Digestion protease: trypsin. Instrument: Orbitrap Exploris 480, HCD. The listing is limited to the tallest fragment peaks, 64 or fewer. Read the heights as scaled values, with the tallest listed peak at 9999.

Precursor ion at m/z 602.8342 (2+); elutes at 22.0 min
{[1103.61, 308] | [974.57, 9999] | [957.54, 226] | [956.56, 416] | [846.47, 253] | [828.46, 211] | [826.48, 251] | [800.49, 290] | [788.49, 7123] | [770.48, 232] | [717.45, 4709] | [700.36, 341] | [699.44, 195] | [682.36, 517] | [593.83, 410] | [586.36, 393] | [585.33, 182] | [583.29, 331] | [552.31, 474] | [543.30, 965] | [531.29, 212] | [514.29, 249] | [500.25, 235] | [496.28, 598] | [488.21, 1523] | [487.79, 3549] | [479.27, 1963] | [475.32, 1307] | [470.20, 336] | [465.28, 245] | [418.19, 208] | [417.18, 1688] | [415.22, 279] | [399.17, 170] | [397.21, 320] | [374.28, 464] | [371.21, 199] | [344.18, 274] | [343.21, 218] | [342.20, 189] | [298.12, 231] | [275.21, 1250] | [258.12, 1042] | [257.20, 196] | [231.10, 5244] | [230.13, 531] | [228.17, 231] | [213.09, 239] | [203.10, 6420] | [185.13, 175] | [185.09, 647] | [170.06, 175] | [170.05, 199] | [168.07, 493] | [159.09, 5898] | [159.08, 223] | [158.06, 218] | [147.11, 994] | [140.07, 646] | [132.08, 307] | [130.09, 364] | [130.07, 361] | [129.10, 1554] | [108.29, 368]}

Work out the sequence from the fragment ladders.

The precursor appears at m/z 602.8342 with charge 2+; its neutral mass is 1203.654 Da.

y-ion ladder, read starting at the C-terminus, from H2O plus a proton (19.018):
y1 147.11: +128.09 = K
y2 275.21: +128.10 = K
y3 374.28: +99.07 = V
y4 475.32: +101.04 = T
y6 717.45: +242.13 = perhaps E + L/I, or K + N (order unknown)
y7 788.49: +71.04 = A
y8 974.57: +186.08 = W
y9 1103.61: +129.04 = E
What is left from the last y ion to MH+: 101.05 = T

b ladder (N-terminus first), start = proton (1.007):
b2 231.10: +230.09 = perhaps E + T, or M + V (order unknown)
b3 417.18: +186.08 = W
b4 488.21: +71.03 = A

Reading, N- to C-terminus: TEWA(242.13 Da)TVKK (unresolved stretches are given as masses).

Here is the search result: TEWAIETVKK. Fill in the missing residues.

IE accounts for the 242.13 gap (calc. 242.127).
Calculated mass 1203.650 Da; observed 1203.654 Da.

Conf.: secure
Explained peaks: 129.10 (y1-H2O); 130.09 (y1-NH3); 147.11 (y1); 159.09 (imm(W)); 185.13 (int. AI); 203.10 (a2); 213.09 (b2-H2O); 228.17 (int. VK); 230.13 (int. WA-CO); 231.10 (b2); 257.20 (y2-H2O); 258.12 (int. WA); 275.21 (y2); 344.18 (int. IET); 371.21 (int. WAI); 374.28 (y3); 399.17 (b3-H2O); 415.22 (int. AIET); 417.18 (b3); 470.20 (b4-H2O); 475.32 (y4); 479.27 (y8-NH3²⁺); 487.79 (y8²⁺); 488.21 (b4); 500.25 (int. EWAI); 543.30 (y9-H2O²⁺); 552.31 (y9²⁺); 583.29 (b5-H2O); 586.36 (y5-H2O); 593.83 (p-H2O²⁺); 699.44 (y6-H2O); 717.45 (y6); 770.48 (y7-H2O); 788.49 (y7); 956.56 (y8-H2O); 957.54 (y8-NH3); 974.57 (y8); 1103.61 (y9)